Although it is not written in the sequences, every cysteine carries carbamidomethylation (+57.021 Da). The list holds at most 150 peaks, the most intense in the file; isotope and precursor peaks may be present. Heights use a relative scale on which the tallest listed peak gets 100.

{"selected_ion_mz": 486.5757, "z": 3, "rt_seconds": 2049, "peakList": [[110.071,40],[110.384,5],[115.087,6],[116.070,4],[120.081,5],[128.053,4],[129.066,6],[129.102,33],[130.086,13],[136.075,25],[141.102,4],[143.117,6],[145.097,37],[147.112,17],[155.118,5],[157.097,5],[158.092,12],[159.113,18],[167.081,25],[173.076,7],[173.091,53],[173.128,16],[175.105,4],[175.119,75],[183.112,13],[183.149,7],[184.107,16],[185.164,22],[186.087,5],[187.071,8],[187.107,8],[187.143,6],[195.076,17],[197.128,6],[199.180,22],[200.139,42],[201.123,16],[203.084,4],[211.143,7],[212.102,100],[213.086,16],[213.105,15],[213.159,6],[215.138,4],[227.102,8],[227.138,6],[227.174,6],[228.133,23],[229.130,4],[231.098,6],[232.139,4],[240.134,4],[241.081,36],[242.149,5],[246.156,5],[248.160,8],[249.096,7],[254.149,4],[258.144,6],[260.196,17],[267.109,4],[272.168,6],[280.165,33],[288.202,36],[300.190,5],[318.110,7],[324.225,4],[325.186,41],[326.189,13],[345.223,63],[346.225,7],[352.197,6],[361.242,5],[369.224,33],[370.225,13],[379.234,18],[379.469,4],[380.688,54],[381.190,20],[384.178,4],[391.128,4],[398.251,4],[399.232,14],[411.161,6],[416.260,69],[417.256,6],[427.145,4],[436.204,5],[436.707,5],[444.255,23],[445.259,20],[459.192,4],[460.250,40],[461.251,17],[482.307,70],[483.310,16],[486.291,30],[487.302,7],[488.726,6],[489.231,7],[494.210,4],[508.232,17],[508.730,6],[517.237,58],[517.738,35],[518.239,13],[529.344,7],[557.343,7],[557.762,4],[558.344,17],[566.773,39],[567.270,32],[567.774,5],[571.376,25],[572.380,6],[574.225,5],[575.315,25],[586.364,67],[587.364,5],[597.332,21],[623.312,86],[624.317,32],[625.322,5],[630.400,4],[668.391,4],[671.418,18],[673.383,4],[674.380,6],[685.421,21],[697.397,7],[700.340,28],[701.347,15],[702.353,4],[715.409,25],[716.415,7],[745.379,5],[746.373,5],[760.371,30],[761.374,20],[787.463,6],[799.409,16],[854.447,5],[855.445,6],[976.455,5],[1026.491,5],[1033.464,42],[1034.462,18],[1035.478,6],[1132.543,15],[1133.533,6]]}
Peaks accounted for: y1 (175.119); y2 (246.156); y3 (345.223); y4 (460.250); y5 (623.312); y6 (760.371); y6^2 (380.688); y8^2 (488.726); y9 (1033.464); y9^2 (517.237); y10 (1132.543); y10^2 (566.773); b2 (212.102); b3 (325.186); y1-17 (158.092); y2-17 (229.130); y7-18^2 (436.204); y9-18^2 (508.232); y10-18^2 (557.762); b2-17 (195.076); a2 (184.107); GSEH internal (411.161); H immonium (110.071); Y immonium (136.075); b2 isotope (213.105); b3 isotope (326.189); y3 isotope (346.225); y6^2 isotope (381.190); y7-18^2 isotope (436.707); y4 isotope (461.251); y8^2 isotope (489.231); y9-18^2 isotope (508.730); y9^2 isotope (517.738); y9^2 2nd isotope (518.239); y10^2 isotope (567.270); y10^2 2nd isotope (567.774); y5 isotope (624.317); y5 2nd isotope (625.322); y6 isotope (761.374); y9 isotope (1034.462)
Ranked matches:
1) PNIVGSEHYDVAR via the M+1 peak (90%)
Chemical formula: C63H97N19O21 | Monoisotopic mass: 1455.7106 Da | Cleavages seen: 10 of 12 | Organism: Homo sapiens | Measured neutral mass: 1456.705 Da (M+1 peak)

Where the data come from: Sample organism: Homo sapiens. MS2 fragmentation method: HCD.